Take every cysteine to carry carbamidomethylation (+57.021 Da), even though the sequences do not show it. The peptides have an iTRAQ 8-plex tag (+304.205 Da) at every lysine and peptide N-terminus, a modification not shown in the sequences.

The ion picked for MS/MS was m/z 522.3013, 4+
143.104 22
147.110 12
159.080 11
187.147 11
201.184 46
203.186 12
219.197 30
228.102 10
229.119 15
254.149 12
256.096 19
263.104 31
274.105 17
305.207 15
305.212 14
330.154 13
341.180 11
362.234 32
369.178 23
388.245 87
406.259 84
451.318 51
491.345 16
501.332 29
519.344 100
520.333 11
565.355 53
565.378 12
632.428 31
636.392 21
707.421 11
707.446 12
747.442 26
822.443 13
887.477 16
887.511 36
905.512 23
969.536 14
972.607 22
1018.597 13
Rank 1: TILDGTLVFDAANK - 0.99
Modifications: only the fixed ones; Formula: C80[13C]14H156N22[15N]2O28; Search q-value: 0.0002; Organism: Arachis hypogaea; Residues the ladder does not order: G5-T6, F9-D10
Peak labels:
143.104 22 ?
147.110 12 ?
159.080 11 ?
187.147 11 ?
201.184 46 ?
203.186 12 ?
219.197 30 ?
228.102 10 ?
229.119 15 internal-LD
254.149 12 ?
256.096 19 ?
263.104 31 internal-FD
274.105 17 ?
305.207 15 ?
305.212 14 whole tag
330.154 13 ?
341.180 11 ?
362.234 32 ?
369.178 23 ?
388.245 87 ?
406.259 84 b1
451.318 51 y1
491.345 16 a2
501.332 29 b2-H2O
519.344 100 b2
520.333 11 ?
565.355 53 y2
565.378 12 ?
632.428 31 b3
636.392 21 y3
707.421 11 ?
707.446 12 y4
747.442 26 b4
822.443 13 ?
887.477 16 ?
887.511 36 b6-H2O
905.512 23 b6
969.536 14 y6
972.607 22 ?
1018.597 13 b7

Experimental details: The sample is from Arachis hypogaea. Sample conditions: run type: fraction series; material: shell; extract: high-pH reversed-phase peptide fraction; itraq channels: mixed treatment conditions. Proteolysis: trypsin. Mass spectrometer used: TripleTOF 5600.